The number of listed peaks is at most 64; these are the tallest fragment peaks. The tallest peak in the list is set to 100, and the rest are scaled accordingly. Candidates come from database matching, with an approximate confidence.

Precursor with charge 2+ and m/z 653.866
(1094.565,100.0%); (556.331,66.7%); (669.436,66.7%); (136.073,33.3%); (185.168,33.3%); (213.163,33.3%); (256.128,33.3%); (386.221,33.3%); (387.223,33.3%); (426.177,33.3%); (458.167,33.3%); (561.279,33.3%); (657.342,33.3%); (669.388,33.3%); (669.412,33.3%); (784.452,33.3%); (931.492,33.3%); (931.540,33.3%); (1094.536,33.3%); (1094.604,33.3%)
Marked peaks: y_3 (386.221), y_5 (556.331), y_6 (669.412), y_7 (784.452), y_8 (931.492), y_9 (1094.565), b_2 (213.163), a_2 (185.168)
Peptide: IVYFDLGLPNR
Confidence: confident, 99%
Next best: none found
Modifications: none
Calculated monoisotopic mass: 1305.7081 Da
Intensity explained: 46%
Protein: Isocitrate dehydrogenase [NADP] (CHLRE_04g214500v5, A0A2K3DTT8)
Organism: Chlamydomonas reinhardtii
Neutral mass: 1305.717 Da

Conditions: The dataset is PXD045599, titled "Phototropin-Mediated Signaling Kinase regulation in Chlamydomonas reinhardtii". The specimen is from Chlamydomonas reinhardtii. The digestion used trypsin. What were the spectra measured on? TripleTOF 5600.